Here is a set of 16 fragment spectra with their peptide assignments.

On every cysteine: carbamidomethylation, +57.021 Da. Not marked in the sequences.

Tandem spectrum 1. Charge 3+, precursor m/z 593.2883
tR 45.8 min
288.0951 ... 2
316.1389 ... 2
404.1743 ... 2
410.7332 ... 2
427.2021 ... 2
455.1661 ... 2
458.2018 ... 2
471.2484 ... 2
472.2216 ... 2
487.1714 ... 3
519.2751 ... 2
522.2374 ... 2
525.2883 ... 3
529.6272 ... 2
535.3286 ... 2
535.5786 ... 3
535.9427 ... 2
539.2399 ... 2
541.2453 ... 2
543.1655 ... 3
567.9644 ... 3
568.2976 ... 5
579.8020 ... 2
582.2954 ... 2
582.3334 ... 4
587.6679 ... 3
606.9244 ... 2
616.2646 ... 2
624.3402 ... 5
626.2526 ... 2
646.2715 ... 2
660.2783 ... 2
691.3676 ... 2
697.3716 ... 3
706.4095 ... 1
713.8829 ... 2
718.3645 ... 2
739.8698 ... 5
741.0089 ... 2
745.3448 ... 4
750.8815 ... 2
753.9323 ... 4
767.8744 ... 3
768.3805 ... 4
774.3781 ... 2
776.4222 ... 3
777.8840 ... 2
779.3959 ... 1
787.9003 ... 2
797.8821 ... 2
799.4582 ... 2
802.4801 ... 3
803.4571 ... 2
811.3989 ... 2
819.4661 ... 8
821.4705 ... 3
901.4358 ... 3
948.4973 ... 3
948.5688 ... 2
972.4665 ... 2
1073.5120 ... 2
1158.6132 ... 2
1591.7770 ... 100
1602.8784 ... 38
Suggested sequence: SVGGDDIWEKATCALR
Confidence: 90%
Elemental formula: C75H120N22O26S; Matched intensity: 43%; Bond coverage: 7 of 15; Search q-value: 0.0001; Measured neutral mass: 1776.843 Da
Fragment matches:
519.2751 y4
624.3402 y10++
691.3676 y6
767.8744 y13++
768.3805 y13++ 13C
819.4661 y7
948.4973 y8
1591.7770 y14

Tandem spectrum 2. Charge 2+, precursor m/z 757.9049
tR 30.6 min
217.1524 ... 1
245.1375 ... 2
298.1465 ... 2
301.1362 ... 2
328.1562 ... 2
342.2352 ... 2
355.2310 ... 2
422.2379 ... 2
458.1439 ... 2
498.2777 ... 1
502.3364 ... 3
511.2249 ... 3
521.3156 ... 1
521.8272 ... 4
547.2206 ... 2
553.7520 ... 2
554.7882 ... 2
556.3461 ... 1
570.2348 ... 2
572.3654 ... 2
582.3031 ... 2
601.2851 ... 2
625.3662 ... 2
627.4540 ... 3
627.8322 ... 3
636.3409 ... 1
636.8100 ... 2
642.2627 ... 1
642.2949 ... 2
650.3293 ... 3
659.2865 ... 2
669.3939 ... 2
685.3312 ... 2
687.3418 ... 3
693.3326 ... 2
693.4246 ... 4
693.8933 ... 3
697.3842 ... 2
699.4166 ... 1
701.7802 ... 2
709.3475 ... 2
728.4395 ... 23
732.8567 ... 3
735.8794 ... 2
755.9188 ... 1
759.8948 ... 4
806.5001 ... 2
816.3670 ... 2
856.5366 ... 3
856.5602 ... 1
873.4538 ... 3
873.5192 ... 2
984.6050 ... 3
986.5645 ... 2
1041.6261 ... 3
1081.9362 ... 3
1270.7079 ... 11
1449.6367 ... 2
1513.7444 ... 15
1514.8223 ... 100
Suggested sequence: MINDGGAKPETLLR
Confidence: 90%
Elemental formula: C64H111N19O21S; Matched intensity: 57%; Bond coverage: 6 of 13; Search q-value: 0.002; Measured neutral mass: 1513.795 Da
Fragment matches:
245.1375 b2
502.3364 y4
521.3156 y10++
570.2348 b6-H2O
642.2627 b7-NH3
659.2865 b7
728.4395 y6
856.5366 y7
984.6050 y9
1041.6261 y10
1270.7079 y12
1514.8223 precursor

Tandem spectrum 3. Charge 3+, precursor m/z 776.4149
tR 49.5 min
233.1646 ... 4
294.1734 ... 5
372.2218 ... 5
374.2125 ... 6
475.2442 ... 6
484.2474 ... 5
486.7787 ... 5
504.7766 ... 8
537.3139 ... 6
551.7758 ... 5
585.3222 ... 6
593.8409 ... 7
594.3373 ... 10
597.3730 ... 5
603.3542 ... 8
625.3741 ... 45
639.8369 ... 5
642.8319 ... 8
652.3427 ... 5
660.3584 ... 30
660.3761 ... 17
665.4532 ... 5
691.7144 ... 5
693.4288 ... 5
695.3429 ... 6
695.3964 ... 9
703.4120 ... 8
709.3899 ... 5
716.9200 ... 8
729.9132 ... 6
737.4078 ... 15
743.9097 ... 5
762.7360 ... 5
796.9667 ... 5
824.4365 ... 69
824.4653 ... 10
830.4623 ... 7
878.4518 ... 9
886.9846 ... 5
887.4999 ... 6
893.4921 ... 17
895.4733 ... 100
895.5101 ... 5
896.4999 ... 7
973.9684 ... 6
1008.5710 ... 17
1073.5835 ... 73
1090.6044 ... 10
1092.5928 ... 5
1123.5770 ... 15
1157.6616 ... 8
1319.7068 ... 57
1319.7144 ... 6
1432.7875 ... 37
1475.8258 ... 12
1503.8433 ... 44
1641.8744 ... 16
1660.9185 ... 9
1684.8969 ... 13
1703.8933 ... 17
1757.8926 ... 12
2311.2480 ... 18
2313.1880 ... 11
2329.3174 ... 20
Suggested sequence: KGVSGPVPNGPTLDIASSLYQAR
Confidence: 90%
Elemental formula: C102H167N29O33; Matched intensity: 67%; Bond coverage: 9 of 22; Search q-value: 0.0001; Measured neutral mass: 2326.223 Da
Fragment matches:
372.2218 b4
374.2125 y3
486.7787 b11-H2O++
504.7766 y9++
593.8409 b13-H2O++
594.3373 b13-NH3++
597.3730 a7
625.3741 b7
660.3584 b14++
709.3899 y13-NH3++
737.4078 y6
743.9097 b16-NH3++
824.4365 y7
830.4623 b18-H2O++
878.4518 y8-NH3
886.9846 b19-H2O++
893.4921 b10
895.4733 y8
1008.5710 y9
1073.5835 b12-H2O
1123.5770 y10
1319.7068 b14
1432.7875 b15
1475.8258 a16
1503.8433 b16
1684.8969 y16-H2O

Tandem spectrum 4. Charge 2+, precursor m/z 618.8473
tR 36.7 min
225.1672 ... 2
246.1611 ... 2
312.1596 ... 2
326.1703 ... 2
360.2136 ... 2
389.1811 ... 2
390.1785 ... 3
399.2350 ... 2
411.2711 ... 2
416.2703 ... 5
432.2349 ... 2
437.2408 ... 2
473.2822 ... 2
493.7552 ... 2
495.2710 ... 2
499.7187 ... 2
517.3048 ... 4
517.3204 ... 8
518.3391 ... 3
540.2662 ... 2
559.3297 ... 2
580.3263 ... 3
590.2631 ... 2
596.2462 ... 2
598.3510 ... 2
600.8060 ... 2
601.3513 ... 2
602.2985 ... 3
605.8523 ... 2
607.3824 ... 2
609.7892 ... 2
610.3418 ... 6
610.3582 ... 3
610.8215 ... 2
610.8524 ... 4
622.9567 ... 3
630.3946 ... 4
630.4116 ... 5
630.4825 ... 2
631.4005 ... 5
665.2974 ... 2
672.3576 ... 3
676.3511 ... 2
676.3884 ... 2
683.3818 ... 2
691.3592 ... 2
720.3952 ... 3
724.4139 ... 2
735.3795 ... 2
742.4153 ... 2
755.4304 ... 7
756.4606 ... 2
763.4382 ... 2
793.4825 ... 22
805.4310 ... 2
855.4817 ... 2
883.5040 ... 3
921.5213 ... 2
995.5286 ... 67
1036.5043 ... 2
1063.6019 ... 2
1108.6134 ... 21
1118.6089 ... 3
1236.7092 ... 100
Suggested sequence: KISDYITQLR
Confidence: 90%
Elemental formula: C55H93N15O17; Matched intensity: 29%; Bond coverage: 4 of 9; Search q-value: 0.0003; Measured neutral mass: 1235.680 Da
Fragment matches:
399.2350 y3-NH3
517.3048 y4
610.3418 precursor-NH3++
630.3946 y5
720.3952 b6
995.5286 y8
1108.6134 y9

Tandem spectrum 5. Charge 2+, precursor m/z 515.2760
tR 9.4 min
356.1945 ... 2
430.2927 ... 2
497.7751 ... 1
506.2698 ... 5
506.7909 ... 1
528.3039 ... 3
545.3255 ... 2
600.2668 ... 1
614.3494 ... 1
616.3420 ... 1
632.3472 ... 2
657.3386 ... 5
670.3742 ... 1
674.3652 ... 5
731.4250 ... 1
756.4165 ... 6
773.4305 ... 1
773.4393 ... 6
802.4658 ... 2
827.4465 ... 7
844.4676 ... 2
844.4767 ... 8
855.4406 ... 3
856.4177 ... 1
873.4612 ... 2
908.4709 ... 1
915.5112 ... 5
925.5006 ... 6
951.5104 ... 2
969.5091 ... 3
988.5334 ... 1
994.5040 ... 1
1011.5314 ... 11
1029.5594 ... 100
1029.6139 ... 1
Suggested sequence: NAAVEDVRR
Confidence: 99%
Elemental formula: C41H72N16O15; Matched intensity: 73%; Bond coverage: 7 of 8; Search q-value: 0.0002; Measured neutral mass: 1028.537 Da
Fragment matches:
356.1945 b4
430.2927 y3
506.2698 precursor-H2O++
545.3255 y4
600.2668 b6
657.3386 y5-NH3
674.3652 y5
756.4165 y6-NH3
773.4305 y6
827.4465 y7-NH3
844.4676 y7
855.4406 b8
915.5112 y8
1029.5594 precursor

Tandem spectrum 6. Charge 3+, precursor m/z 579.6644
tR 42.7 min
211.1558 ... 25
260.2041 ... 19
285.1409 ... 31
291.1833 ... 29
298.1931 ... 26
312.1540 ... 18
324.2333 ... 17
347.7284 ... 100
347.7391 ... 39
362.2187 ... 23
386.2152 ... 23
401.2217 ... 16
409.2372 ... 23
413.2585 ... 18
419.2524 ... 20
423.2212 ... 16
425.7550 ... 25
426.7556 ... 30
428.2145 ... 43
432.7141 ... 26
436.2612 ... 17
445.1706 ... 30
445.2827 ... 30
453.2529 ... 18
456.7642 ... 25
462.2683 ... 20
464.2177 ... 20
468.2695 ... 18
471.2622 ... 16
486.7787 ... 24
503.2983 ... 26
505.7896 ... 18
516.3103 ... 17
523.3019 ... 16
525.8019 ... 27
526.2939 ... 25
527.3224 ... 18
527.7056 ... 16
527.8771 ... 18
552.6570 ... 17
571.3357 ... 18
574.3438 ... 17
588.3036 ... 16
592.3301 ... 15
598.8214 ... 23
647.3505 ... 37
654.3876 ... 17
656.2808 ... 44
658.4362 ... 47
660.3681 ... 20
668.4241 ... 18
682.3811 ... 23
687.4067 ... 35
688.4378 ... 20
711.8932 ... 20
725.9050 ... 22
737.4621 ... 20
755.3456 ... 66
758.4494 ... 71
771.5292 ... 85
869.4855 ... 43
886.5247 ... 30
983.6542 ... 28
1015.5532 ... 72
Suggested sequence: HFKPIVEQALEANLK
Confidence: 90%
Elemental formula: C80H129N21O22; Matched intensity: 18%; Bond coverage: 6 of 14; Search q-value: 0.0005; Measured neutral mass: 1735.971 Da
Fragment matches:
285.1409 b2
445.2827 y4
525.8019 b9++
682.3811 b12++
687.4067 y6
758.4494 y7
869.4855 y8-NH3
1015.5532 y9

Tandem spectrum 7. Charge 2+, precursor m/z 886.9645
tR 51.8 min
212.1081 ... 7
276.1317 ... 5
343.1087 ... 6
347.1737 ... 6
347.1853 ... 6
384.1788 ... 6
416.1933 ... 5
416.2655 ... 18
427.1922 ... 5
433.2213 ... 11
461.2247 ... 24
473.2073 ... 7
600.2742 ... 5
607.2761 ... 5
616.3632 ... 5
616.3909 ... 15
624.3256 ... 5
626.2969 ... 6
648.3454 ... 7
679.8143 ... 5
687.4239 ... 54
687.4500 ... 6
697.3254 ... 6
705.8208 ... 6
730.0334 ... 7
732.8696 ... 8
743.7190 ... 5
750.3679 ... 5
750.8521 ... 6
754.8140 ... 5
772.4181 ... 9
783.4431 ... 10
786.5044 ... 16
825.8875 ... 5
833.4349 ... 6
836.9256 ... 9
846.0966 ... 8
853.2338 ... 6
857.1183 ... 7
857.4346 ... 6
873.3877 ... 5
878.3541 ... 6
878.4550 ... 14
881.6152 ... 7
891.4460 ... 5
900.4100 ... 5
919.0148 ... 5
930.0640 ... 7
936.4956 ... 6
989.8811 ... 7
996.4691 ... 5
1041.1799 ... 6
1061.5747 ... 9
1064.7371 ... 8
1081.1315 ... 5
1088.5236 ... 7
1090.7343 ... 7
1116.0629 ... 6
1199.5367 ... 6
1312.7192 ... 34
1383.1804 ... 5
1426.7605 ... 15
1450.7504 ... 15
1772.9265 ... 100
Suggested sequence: FQANPDQWVASIQLR
Confidence: 90%
Elemental formula: C80H121N23O23; Matched intensity: 50%; Bond coverage: 7 of 14; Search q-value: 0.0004; Measured neutral mass: 1771.914 Da
Fragment matches:
276.1317 b2
347.1737 b3
416.2655 y3
433.2213 a4
461.2247 b4
616.3909 y5
626.2969 PDQWV internal
648.3454 y11-NH3++
687.4239 y6
786.5044 y7
878.4550 precursor-NH3++
1312.7192 y11
1426.7605 y12
1772.9265 precursor

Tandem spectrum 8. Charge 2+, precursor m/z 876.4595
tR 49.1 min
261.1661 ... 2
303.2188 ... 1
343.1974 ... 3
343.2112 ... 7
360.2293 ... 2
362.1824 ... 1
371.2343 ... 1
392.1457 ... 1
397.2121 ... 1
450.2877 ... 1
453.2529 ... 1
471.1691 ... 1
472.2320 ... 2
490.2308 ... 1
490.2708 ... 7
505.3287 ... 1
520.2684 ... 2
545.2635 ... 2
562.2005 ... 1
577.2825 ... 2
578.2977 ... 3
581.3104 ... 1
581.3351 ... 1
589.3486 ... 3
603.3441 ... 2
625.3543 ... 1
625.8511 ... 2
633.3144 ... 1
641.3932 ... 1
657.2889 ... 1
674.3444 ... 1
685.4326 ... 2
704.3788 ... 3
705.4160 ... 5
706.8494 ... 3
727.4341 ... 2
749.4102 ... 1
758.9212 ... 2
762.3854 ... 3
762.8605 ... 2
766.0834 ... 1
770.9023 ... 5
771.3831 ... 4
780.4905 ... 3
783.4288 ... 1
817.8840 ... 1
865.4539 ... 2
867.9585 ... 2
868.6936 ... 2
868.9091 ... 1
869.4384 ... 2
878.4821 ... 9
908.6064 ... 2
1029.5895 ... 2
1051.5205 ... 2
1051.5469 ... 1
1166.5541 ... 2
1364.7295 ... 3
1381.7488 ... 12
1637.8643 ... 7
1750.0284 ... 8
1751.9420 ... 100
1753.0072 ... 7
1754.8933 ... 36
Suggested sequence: LAADPIKAFTFGCVNK
Confidence: 90%
Elemental formula: C80H126N20O22S; Matched intensity: 9%; Bond coverage: 4 of 15; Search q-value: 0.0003; Measured neutral mass: 1750.904 Da
Fragment matches:
343.1974 y3-NH3
360.2293 y3
577.2825 y5
581.3351 b6
867.9585 precursor-NH3++
1364.7295 y12-NH3
1381.7488 y12

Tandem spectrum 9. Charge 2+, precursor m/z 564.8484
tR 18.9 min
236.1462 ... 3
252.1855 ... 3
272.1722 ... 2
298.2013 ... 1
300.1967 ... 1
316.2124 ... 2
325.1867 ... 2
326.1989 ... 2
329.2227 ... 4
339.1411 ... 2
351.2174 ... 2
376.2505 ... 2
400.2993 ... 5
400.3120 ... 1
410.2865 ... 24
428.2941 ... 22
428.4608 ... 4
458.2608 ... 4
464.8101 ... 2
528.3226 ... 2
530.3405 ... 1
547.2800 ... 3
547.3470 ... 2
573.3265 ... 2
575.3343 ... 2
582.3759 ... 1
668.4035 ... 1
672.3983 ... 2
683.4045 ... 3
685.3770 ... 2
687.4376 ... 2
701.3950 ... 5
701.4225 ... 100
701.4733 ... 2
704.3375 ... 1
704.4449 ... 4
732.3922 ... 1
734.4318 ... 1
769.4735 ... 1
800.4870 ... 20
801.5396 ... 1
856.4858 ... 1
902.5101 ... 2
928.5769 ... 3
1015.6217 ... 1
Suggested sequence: LSKVPGFRPK
Confidence: 90%
Elemental formula: C53H89N15O12; Matched intensity: 73%; Bond coverage: 5 of 9; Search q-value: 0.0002; Measured neutral mass: 1127.682 Da
Fragment matches:
329.2227 b3
351.2174 y6++
400.2993 a4
410.2865 b4-H2O
428.2941 b4
458.2608 PGFR internal
547.3470 y4
582.3759 b6
701.4225 y6
800.4870 y7
928.5769 y8
1015.6217 y9

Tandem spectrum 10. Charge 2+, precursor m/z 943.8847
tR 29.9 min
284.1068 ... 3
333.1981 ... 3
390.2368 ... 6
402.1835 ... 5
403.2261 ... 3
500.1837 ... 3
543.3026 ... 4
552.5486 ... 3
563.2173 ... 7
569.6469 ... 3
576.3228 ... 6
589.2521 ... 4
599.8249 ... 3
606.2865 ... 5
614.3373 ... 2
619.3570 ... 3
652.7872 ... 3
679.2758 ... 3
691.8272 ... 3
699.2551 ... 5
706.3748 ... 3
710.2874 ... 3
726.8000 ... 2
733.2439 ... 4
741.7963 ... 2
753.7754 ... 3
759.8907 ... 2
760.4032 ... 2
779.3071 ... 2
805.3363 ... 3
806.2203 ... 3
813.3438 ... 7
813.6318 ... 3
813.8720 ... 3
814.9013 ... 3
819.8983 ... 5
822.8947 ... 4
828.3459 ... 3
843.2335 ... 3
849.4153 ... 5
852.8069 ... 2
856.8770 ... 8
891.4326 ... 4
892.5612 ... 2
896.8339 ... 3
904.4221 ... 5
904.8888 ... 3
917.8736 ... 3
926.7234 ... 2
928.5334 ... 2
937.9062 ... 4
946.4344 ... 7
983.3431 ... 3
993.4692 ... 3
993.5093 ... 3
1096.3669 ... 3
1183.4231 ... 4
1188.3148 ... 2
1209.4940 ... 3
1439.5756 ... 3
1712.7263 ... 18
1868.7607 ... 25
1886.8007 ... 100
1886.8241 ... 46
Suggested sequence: SSSWDNGCSGGSEWGVSK
Confidence: 90%
Elemental formula: C77H111N23O31S; Matched intensity: 14%; Bond coverage: 8 of 17; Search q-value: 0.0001; Measured neutral mass: 1885.755 Da
Fragment matches:
390.2368 y4
563.2173 b5
576.3228 y5
813.3438 y15++
849.4153 y8
993.4692 y10
1439.5756 y14
1712.7263 y16

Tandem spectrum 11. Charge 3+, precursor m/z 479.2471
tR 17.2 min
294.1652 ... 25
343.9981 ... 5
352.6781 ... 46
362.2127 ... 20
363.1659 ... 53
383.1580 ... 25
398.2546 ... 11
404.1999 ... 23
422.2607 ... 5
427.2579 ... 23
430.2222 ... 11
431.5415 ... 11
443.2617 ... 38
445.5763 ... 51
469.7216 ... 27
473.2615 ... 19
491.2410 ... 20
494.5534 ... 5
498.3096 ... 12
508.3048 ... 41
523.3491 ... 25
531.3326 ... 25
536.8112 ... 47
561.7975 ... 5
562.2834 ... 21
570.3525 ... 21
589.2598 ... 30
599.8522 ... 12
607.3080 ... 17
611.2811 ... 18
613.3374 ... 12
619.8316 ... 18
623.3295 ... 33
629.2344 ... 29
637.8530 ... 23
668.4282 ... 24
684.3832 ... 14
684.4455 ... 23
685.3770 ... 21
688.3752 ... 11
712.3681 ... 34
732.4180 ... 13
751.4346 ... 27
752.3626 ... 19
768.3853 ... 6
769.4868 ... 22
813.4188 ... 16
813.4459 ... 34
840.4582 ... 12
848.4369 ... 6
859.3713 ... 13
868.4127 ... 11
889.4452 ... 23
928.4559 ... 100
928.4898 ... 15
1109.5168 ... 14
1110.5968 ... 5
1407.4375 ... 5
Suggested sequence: IREVADEDPVHR
Confidence: 90%
Elemental formula: C60H98N20O21; Matched intensity: 21%; Bond coverage: 4 of 11; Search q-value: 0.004; Measured neutral mass: 1434.719 Da
Fragment matches:
469.7216 y8++
498.3096 b4
508.3048 y4
623.3295 y5
684.3832 b6
752.3626 y6
813.4188 b7
928.4559 b8

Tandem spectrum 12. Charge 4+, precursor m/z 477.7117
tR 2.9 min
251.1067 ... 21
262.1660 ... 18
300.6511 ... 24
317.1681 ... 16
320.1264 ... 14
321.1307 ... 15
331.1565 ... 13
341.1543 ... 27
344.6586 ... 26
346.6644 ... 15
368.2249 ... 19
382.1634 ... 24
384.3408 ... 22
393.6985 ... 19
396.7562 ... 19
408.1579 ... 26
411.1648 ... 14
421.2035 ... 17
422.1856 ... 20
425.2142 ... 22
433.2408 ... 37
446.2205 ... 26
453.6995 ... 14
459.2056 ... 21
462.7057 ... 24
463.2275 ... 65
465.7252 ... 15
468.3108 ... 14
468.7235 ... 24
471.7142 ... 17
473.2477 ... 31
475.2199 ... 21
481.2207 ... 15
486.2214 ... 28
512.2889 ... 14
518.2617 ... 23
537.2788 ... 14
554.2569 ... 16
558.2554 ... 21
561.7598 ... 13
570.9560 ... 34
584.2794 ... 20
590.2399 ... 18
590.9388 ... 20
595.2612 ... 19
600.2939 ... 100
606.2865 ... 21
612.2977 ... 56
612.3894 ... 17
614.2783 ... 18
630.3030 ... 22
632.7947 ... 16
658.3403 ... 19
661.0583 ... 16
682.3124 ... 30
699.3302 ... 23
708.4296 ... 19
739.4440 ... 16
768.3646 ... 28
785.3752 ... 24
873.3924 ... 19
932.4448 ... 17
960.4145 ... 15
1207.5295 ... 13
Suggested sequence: HRSSSGSSSSYGQHGSGSR
Confidence: 90%
Elemental formula: C73H114N30O31; Matched intensity: 28%; Bond coverage: 9 of 18; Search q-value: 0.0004; Measured neutral mass: 1906.818 Da
Fragment matches:
300.6511 y6++
463.2275 y5
465.7252 y9-H2O++
471.7142 b10-H2O++
561.7598 y11++
590.9388 y18+++
595.2612 b6-NH3
600.2939 y6
612.2977 b6
699.3302 b7
785.3752 y8
873.3924 b9
960.4145 b10

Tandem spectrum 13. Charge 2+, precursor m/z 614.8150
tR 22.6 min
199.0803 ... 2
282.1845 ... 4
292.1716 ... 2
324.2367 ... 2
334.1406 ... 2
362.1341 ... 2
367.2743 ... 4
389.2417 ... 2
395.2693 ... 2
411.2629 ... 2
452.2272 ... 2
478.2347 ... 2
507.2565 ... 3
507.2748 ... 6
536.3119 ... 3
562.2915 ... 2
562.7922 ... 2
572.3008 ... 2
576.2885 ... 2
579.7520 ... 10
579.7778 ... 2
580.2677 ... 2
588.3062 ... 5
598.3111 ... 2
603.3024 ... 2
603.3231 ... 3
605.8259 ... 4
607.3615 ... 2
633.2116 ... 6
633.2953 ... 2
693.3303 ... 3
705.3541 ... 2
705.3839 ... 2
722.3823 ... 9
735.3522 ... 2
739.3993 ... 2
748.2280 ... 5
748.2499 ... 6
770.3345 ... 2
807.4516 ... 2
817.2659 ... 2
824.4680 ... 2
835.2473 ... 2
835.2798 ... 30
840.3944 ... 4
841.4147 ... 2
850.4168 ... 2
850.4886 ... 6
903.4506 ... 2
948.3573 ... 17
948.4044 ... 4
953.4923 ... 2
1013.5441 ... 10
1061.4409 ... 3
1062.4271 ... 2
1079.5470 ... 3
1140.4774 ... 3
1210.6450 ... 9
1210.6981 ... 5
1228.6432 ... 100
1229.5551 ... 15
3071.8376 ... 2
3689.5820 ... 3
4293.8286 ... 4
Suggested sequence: SQYKDAFLEK
Confidence: 90%
Elemental formula: C56H85N13O18; Matched intensity: 17%; Bond coverage: 7 of 9; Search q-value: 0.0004; Measured neutral mass: 1227.615 Da
Fragment matches:
362.1341 b3-NH3
389.2417 y3
507.2565 b4
507.2748 y8++
536.3119 y4
562.2915 y9-H2O++
562.7922 y9-NH3++
605.8259 precursor-H2O++
607.3615 y5
693.3303 b6
705.3541 y6-NH3
722.3823 y6
840.3944 b7
850.4886 y7
953.4923 b8
1013.5441 y8

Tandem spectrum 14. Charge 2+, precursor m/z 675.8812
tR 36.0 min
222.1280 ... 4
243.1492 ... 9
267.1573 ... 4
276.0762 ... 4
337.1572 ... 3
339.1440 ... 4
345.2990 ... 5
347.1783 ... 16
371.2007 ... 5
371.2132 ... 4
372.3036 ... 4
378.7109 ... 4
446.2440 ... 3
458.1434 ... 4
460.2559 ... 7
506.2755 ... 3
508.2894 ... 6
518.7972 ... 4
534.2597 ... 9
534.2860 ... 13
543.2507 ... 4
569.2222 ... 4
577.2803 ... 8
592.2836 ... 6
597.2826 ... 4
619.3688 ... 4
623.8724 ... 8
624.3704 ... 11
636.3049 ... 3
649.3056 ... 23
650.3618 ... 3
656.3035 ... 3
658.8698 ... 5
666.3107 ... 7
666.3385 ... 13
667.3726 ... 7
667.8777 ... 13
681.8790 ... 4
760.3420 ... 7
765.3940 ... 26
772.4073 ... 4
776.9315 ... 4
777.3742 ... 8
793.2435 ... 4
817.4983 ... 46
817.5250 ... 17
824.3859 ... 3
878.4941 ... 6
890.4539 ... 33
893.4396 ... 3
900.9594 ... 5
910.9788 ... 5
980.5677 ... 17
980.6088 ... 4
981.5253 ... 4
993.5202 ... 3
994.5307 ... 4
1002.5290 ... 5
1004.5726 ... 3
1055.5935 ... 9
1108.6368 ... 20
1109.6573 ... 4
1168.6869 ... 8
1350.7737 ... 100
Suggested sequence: NKQYPLVYLGR
Confidence: 90%
Elemental formula: C63H99N17O16; Matched intensity: 21%; Bond coverage: 4 of 10; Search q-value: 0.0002; Measured neutral mass: 1349.748 Da
Fragment matches:
243.1492 b2
371.2007 b3
506.2755 a4
508.2894 y4
534.2597 b4
667.3726 precursor-NH3++
817.4983 y7
980.5677 y8
1108.6368 y9

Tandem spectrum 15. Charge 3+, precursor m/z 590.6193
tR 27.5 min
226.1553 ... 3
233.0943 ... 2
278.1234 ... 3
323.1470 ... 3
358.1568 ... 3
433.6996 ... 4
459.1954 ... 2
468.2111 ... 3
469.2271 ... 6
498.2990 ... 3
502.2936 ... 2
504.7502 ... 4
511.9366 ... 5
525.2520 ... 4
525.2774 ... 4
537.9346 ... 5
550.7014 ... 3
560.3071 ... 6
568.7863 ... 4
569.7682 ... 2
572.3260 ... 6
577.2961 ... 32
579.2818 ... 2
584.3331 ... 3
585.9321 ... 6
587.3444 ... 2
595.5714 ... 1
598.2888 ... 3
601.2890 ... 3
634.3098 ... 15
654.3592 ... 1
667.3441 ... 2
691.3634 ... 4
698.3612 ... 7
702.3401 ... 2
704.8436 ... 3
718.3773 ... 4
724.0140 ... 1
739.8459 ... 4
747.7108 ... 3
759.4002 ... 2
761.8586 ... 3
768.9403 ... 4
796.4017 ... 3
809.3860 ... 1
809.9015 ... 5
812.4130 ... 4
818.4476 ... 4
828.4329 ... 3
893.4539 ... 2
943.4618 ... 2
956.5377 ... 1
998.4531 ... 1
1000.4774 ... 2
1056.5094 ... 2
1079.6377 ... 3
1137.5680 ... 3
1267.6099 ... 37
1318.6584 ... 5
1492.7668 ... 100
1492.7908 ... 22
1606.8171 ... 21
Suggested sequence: YNPKNPYWFNRDR
Confidence: 99%
Elemental formula: C82H112N24O21; Matched intensity: 56%; Bond coverage: 8 of 12; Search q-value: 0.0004; Measured neutral mass: 1768.836 Da
Fragment matches:
560.3071 y4
568.7863 y8-NH3++
577.2961 y8++
634.3098 y9++
698.3612 y10++
893.4539 y6
1056.5094 y7
1267.6099 y9
1492.7668 y11
1606.8171 y12

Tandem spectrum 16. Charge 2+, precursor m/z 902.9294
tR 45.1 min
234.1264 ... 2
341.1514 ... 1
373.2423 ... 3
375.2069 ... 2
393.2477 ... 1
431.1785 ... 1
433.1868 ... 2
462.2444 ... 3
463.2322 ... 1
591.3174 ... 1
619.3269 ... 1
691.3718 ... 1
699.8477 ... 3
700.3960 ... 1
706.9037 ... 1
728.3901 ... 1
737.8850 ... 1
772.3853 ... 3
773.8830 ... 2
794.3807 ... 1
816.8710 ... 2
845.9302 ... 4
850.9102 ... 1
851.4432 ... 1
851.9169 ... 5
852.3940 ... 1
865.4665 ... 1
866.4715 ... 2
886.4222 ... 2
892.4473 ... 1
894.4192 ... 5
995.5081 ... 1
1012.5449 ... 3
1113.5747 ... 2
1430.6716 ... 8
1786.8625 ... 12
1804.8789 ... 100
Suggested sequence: NFISDDTFFVRDSNK
Confidence: 90%
Elemental formula: C80H117N21O27; Matched intensity: 73%; Bond coverage: 8 of 14; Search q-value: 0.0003; Measured neutral mass: 1803.844 Da
Fragment matches:
234.1264 a2
375.2069 b3
462.2444 b4
619.3269 y5
772.3853 y13++
845.9302 y14++
865.4665 y7
894.4192 precursor-NH3++
995.5081 y8-NH3
1012.5449 y8
1113.5747 y9
1430.6716 y12
1804.8789 precursor

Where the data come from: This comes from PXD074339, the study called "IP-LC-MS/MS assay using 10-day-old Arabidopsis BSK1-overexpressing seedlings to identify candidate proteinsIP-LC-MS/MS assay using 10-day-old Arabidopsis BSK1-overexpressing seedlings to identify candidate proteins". Taxonomy: Arabidopsis thaliana. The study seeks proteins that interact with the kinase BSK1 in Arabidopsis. Seedling proteins extracted in sucrose/Tris buffer, anti-GFP magnetic bead immunoprecipitation, DTT reduction, iodoacetamide alkylation, trypsin digestion; Easy-nLC 1200 coupled to timsTOF Pro LC-MS/MS. Experimental condition: material: seedlings; time: 10 days; extract: anti-GFP immunoprecipitation. Proteins were subjected to digestion with trypsin. Which instrument and fragmentation? timsTOF Pro and CID.